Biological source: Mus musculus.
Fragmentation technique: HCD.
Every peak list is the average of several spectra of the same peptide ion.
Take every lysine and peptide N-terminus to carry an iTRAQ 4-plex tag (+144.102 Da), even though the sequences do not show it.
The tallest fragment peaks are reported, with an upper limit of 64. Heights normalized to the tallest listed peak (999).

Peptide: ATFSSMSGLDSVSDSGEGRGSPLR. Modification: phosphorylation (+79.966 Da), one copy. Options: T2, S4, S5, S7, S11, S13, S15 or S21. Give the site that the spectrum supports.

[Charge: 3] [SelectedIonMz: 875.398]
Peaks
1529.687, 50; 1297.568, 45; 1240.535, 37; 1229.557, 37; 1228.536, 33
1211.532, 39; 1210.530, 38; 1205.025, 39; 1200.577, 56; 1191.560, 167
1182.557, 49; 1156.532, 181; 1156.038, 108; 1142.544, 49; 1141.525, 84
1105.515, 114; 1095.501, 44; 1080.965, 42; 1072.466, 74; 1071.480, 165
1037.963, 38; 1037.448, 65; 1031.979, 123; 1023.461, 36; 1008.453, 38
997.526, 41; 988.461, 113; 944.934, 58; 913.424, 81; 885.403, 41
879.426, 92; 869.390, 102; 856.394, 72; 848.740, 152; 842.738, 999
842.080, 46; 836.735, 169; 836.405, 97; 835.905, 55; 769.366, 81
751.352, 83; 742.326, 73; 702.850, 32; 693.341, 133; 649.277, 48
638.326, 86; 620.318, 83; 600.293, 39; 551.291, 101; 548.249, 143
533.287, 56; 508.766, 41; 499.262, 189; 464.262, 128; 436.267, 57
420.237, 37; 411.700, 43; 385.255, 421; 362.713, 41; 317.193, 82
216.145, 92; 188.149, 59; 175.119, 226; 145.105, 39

y7++ at 411.700 and y9 at 1008.453 can be matched with the modification on S21, but not with it on S15. y10++ at 548.249, y10 at 1095.501 and b14 at 1529.687 can be explained by S21 but not by S13. A modification at S21 accounts for y10++ at 548.249, y12++ at 649.277 and b14 at 1529.687, whereas one at S11 does not. ATFSSMSGLDSVSDSGEGRGS[Phospho]PLR, with S21 as the site.

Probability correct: 99%
Fragment assignments: y1 175.119; y3 385.255; y7++ 411.700; y9 1008.453; y10 1095.501; y10++ 548.249; y11 1210.530; y12 1297.568; y12++ 649.277; y14++ 742.326; y20++ 1037.448; y21++ 1080.965; y23++ 1205.025; b1 216.145; b2 317.193; b3 464.262; b4 551.291; b5 638.326; b6 769.366; b7 856.394; b8 913.424; b10 1141.525; b11 1228.536; b14 1529.687; y7-H3PO4++ 362.713; y10-H3PO4 997.526; y10-H3PO4++ 499.262; y12-H3PO4++ 600.293; y14-H3PO4++ 693.341; y17-H3PO4++ 835.905; y18-H3PO4++ 879.426; y19-H3PO4++ 944.934; y20-H3PO4++ 988.461; y21-H3PO4++ 1031.979; y21-NH3++ 1072.466; y22-H3PO4++ 1105.515; y23-H3PO4++ 1156.038; b4-H2O 533.287; b5-H2O 620.318; b6-H2O 751.352; b21-H3PO4++ 1071.480; a1 188.149; a3 436.267; a11 1200.577; precursor-H3PO4+++ 842.738; precursor-H2O+++ 869.390; intact tag 145.105; y17-H3PO4++ M+1 836.405; y20++ M+1 1037.963; b10 M+1 1142.544; y23-H3PO4++ M+1 1156.532; y11 M+1 1211.532; b11 M+1 1229.557